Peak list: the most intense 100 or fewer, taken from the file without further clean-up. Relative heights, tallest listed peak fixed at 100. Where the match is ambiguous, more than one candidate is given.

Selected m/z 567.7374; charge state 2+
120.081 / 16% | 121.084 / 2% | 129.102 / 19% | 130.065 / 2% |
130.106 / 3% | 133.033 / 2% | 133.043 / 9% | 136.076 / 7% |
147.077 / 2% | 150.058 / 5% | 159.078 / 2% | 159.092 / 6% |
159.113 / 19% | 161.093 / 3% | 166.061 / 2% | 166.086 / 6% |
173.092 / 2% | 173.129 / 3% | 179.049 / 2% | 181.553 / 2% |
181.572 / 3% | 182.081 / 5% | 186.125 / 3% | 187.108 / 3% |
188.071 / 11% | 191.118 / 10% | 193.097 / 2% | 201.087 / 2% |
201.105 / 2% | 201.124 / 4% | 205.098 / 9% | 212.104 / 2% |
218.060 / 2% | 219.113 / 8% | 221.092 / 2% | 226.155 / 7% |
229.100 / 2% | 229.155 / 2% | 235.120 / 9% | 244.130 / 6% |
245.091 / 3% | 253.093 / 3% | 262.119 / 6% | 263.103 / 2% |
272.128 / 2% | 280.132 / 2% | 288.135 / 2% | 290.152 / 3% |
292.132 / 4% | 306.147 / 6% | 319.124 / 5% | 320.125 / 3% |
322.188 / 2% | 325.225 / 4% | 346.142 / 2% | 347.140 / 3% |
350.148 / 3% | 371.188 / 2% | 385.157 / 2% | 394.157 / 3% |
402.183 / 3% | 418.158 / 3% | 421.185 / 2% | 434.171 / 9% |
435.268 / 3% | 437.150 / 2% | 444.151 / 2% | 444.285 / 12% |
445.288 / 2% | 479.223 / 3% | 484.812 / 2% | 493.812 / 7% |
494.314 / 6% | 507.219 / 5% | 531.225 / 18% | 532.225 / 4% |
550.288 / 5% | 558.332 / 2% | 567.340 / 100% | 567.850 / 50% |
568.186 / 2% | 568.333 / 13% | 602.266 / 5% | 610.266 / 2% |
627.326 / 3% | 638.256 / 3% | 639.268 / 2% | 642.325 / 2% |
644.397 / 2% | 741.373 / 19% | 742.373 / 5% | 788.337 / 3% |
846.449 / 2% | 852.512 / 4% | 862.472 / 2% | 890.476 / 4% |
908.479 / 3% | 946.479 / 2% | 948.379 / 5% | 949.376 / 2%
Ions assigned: 182.081 -> y1 +Y; 434.171 -> y3 +HD; 531.225 -> y4 +P; 602.266 -> y5 +A; 788.337 -> y6 +W; 948.379 -> y7 +C[Carbamidomethyl]; 187.108 -> b2 +SV; 347.140 -> b3 +C[Carbamidomethyl]; 159.113 -> a2; 133.043 -> C(cam) immonium; 136.076 -> Y immonium; 159.092 -> W immonium; 532.225 -> y4 iso1; 949.376 -> y7 iso1
Putative IDs:
#1 SVC[Carbamidomethyl]WAPHDY, probability 0.95
Theoretical neutral mass: 1133.4600 Da; Precursor mass error: +0.2 ppm; Explained intensity: 16%; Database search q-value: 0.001; Protein match: Protein SEC13 homolog (SEC13, P55735); Taxon: Homo sapiens; Measured neutral mass: 1133.460 Da; Peptide ends: one end was not made by the enzyme; Order taken from the database: S1-V2, H7-D8

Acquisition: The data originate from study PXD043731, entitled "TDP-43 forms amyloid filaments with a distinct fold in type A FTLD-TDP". This one is from Homo sapiens. The digesting enzyme was chymotrypsin. For these measurements the instrument was Orbitrap Eclipse and fragmentation was done by HCD.